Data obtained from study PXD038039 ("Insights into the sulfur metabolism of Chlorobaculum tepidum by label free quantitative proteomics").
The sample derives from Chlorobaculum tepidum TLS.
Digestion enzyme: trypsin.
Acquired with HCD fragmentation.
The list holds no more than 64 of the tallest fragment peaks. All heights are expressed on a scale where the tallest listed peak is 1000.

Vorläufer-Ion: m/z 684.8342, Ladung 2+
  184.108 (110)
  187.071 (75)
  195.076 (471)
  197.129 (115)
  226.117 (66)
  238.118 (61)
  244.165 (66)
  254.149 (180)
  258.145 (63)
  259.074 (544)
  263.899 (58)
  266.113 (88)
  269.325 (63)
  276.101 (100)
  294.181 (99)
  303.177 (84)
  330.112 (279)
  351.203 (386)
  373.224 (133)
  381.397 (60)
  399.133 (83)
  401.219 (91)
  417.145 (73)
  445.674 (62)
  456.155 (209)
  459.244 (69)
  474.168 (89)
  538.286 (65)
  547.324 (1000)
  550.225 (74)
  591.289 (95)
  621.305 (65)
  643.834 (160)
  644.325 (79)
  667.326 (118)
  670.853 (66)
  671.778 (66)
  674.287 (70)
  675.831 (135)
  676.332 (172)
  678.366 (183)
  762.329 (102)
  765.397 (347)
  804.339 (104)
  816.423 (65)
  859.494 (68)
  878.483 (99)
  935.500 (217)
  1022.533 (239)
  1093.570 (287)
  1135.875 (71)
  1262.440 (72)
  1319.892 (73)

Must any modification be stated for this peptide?
Yes - oxidation on M2.

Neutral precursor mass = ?
1367.654 Da. Working: subtract the proton mass 1.00728 from the m/z, then multiply by 2.

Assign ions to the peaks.
294.181 -> y2; 351.203 -> y3; 547.324 -> y5; 678.366 -> y6; 765.397 -> y7; 878.483 -> y8; 935.500 -> y9; 1022.533 -> y10; 1093.570 -> y11; 276.101 -> b2; 459.244 -> y9-H2O^2; 538.286 -> y11-H2O^2; 259.074 -> b2-NH3; 330.112 -> b3-NH3; 417.145 -> b4-NH3; 474.168 -> b5-NH3; 674.287 -> b7-NH3; 804.339 -> b8-H2O; 675.831 -> prec-H2O^2; 197.129 -> PV internal; 254.149 -> PVG internal; 258.145 -> SGL internal; 401.219 -> PVGF internal; 676.332 -> prec-H2O^2 iso1

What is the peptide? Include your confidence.
QM[Oxidation]ASGLSMPVGFK
Assignment confidence: confident

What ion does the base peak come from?
m/z 547.324 is assigned as y5, that is, the last 5 residues (PVGFK), charge 1+.

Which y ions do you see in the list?
y2, y3, y5, y6, y7, y8, y9, y10 and y11.

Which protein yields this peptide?
Phospho-2-dehydro-3-deoxyheptonate aldolase (aroF, Q8KDR4), residues 173 to 185.

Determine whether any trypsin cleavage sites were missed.
Missed cleavages: none.